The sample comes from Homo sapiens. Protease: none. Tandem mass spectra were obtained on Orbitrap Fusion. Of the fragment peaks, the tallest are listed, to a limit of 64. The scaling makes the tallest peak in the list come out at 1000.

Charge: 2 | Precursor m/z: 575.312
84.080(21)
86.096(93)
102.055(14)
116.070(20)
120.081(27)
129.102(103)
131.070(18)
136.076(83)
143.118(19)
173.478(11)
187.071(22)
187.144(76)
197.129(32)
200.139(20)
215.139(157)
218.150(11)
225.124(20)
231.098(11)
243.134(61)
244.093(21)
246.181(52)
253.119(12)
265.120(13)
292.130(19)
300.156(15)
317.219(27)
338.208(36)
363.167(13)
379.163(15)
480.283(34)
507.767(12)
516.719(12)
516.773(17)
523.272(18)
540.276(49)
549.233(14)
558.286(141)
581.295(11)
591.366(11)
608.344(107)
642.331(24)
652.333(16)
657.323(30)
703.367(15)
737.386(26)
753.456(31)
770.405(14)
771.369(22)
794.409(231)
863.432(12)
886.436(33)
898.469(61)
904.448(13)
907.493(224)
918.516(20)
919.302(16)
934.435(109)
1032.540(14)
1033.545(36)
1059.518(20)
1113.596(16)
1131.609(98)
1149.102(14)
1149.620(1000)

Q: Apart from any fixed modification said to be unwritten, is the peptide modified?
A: No reportable modification.

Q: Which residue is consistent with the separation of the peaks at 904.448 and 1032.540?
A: The interval measures 128.092 and matches lysine (K), residue mass 128.095.

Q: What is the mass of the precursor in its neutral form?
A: That works out to 1148.609 Da: (m/z − 1.00728) × 2.

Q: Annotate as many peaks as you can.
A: 246.181 [y2], 317.219 [y3], 480.283 [y4], 608.344 [y6], 737.386 [y7], 794.409 [y8], 907.493 [y9], 243.134 [b2], 904.448 [b9], 1032.540 [b10], 516.773 [b10^2], 225.124 [b2-H2O], 338.208 [b3-H2O], 581.295 [b6-H2O], 652.333 [b7-H2O], 886.436 [b9-H2O], 507.767 [b10-H2O^2], 102.055 [a1], 215.139 [a2], 1149.620 [prec], 244.093 [internal GEG], 292.130 [internal GAY], 300.156 [internal LGE], 363.167 [internal GAYA], 84.080 [K-NH3 immonium], 86.096 [L/I immonium], 136.076 [Y immonium]

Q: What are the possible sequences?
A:
#1 ELLGEGAYAKV, 99%
Looks chimeric with: TLYEGGYFKA, charge 2, m/z 574.79; its peaks: 218.150 [y2], 642.331 [y6], 771.369 [y7], 934.435 [y8], 1059.518 [b9]